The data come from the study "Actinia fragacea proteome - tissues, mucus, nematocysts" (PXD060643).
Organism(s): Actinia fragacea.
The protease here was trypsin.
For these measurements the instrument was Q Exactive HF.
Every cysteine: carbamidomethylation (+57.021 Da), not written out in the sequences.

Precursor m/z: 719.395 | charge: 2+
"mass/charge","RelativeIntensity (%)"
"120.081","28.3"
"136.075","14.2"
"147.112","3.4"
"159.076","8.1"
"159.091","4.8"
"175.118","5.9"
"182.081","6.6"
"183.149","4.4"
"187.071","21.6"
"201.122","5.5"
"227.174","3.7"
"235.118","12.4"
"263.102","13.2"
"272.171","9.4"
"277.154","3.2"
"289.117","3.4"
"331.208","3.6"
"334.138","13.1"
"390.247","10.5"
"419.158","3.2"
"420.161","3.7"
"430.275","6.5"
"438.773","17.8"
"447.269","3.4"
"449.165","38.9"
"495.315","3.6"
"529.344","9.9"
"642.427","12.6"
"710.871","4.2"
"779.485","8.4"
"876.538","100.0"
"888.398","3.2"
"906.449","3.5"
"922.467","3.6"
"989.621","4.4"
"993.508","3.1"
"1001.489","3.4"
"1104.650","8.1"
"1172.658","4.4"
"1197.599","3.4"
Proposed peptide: DAFDIPHLVVVGR (0.99)
Modified residues: none; Elemental formula: C66H104N18O18; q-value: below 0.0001; Residues whose order the peaks leave open: D1-A2, V11-G12
Peak assignments:
  876.538 y8
  449.165 b4
  120.081 immonium F
  187.071 b2
  438.773 y8++
  263.102 int. FD
  334.138 b3
  642.427 y6
  235.118 int. PH
  390.247 y7++
  529.344 y5
  779.485 y7
  1104.650 y10
  159.076 a2
  430.275 y4
  175.118 y1
  989.621 y9
  331.208 y3
  495.315 y9++
  447.269 int. PHLV